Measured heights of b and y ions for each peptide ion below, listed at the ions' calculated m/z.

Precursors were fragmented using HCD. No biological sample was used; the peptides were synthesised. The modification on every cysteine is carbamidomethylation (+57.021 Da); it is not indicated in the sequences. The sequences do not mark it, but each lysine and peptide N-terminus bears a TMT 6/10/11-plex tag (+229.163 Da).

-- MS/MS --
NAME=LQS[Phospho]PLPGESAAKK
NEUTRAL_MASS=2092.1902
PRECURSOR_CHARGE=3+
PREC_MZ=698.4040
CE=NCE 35
(343.25, 27) b1
(367.27, 2) y2++
(376.28, 14) y1
(402.79, 5) y3++
(438.31, 5) y4++
(471.31, 17) b2
(481.82, 17) y5++
(546.34, 4) y6++
(574.86, 4) y7++
(623.38, 100) y8++
(679.92, 6) y9++
(728.45, 33) y10++
(733.53, 4) y2
(848.45, 5) b5
(875.61, 2) y4
(962.64, 5) y5
(1148.70, 3) y7
(1245.76, 13) y8

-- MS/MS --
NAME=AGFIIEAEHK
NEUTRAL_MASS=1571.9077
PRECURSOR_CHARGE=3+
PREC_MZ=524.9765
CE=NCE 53
(120.08, 11) immonium F
(257.17, 11) y2++
(301.21, 19) b1
(358.23, 69) b2
(376.28, 46) y1
(505.30, 100) b3
(513.33, 11) y2
(618.38, 30) b4
(642.38, 1) y3
(713.41, 1) y4
(731.47, 5) b5
(860.51, 2) b6

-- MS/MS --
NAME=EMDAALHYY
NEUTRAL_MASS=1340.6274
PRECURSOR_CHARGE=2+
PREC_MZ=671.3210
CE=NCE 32
(182.08, 2) y1
(345.14, 7) y2
(359.21, 2) b1
(482.20, 10) y3
(490.25, 3) b2
(499.25, 32) b7++
(580.78, 6) b8++
(595.29, 1) y4
(605.28, 13) b3
(676.32, 12) b4
(737.36, 1) y6
(747.35, 61) b5
(860.44, 100) b6
(997.50, 4) b7

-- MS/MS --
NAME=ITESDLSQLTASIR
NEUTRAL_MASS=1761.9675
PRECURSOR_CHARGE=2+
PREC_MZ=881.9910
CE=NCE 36
(175.12, 49) y1
(288.20, 6) y2
(343.25, 79) b1
(375.24, 9) y3
(444.30, 24) b2
(446.27, 11) y4
(547.32, 14) y5
(573.34, 36) b3
(660.40, 22) y6
(775.40, 100) b5
(788.46, 9) y7
(875.49, 19) y8
(888.49, 35) b6
(975.52, 25) b7
(988.58, 95) y9
(1103.61, 45) y10
(1190.64, 40) y11
(1216.66, 18) b9
(1317.71, 7) b10
(1319.68, 23) y12
(1388.75, 5) b11
(1420.73, 99) y13
(1475.78, 7) b12

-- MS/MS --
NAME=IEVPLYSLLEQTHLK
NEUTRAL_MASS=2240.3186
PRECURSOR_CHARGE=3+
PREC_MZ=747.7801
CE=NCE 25
(313.71, 33) y3++
(364.24, 33) y4++
(376.28, 100) y1
(428.27, 33) y5++
(489.36, 100) y2
(492.79, 33) y6++
(571.37, 33) b3
(626.42, 100) y3
(727.47, 67) y4
(855.52, 33) y5
(876.99, 67) b13++
(933.53, 67) b14++
(984.57, 33) y6

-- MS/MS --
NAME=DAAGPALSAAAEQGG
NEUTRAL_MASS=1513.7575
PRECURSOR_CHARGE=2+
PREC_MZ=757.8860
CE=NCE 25
(133.06, 6) y2
(261.12, 84) y3
(345.20, 6) b1
(390.16, 25) y4
(416.23, 9) b2
(461.20, 25) y5
(487.27, 34) b3
(532.24, 19) y6
(544.29, 25) b4
(603.27, 9) y7
(641.35, 3) b5
(690.31, 12) y8
(712.38, 59) b6
(825.47, 100) b7
(912.50, 47) b8
(983.54, 62) b9
(1028.50, 3) y12
(1054.57, 97) b10
(1125.61, 78) b11
(1254.65, 81) b12

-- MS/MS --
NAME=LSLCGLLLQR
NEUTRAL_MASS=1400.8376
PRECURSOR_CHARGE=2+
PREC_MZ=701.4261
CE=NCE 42
(175.12, 100) y1
(303.18, 12) y2
(343.25, 68) b1
(416.26, 10) y3
(430.29, 39) b2
(529.35, 9) y4
(543.37, 17) b3
(642.43, 4) y5
(699.45, 13) y6
(703.40, 15) b4
(760.42, 67) b5
(859.48, 12) y7
(873.51, 54) b6
(972.57, 8) y8
(986.59, 24) b7
(1059.60, 32) y9
(1099.67, 4) b8

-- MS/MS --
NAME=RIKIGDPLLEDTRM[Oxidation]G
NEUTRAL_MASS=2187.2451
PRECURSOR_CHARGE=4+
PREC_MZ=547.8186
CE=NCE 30
(381.25, 100) b6+++
(413.60, 5) b7+++
(419.19, 1) y7++
(451.30, 17) b8+++
(480.22, 6) y4
(488.99, 12) b9+++
(532.01, 3) b10+++
(570.35, 11) b11+++
(571.38, 9) b6++
(595.25, 4) y5
(619.90, 2) b7++
(676.44, 8) b8++
(724.29, 6) y6
(732.99, 1) b9++
(837.38, 4) y7
(1047.51, 7) y9

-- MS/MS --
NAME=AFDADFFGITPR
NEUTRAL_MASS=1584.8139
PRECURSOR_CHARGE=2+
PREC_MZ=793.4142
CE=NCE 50
(175.12, 81) y1
(272.17, 67) y2
(301.21, 95) b1
(373.22, 6) y3
(419.23, 3) y7++
(448.28, 22) b2
(486.30, 1) y4
(543.32, 4) y5
(563.30, 71) b3
(634.34, 14) b4
(690.39, 1) y6
(749.37, 100) b5
(837.46, 9) y7
(896.44, 13) b6
(1023.53, 1) y9
(1043.50, 3) b7
(1100.53, 1) b8

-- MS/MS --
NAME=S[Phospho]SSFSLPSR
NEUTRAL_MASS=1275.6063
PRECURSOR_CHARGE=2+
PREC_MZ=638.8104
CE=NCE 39
(175.12, 100) y1
(262.15, 8) y2
(359.20, 80) y3
(397.17, 25) b1
(472.29, 21) y4
(559.32, 25) y5
(571.23, 5) b3
(706.39, 18) y6
(718.30, 6) b4
(793.42, 24) y7
(805.33, 5) b5
(880.45, 25) y8

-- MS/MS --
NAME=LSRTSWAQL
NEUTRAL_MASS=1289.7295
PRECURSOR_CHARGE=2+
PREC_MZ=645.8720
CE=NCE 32
(132.10, 2) y1
(260.16, 12) y2
(331.20, 4) y3
(343.25, 8) b1
(344.22, 3) b4++
(387.74, 4) b5++
(430.29, 2) b2
(480.78, 8) b6++
(516.30, 19) b7++
(580.32, 100) b8++
(586.39, 2) b3
(687.44, 1) b4
(774.47, 1) b5
(861.46, 1) y7
(948.49, 7) y8
(960.55, 3) b6
(1031.58, 7) b7
(1159.64, 2) b8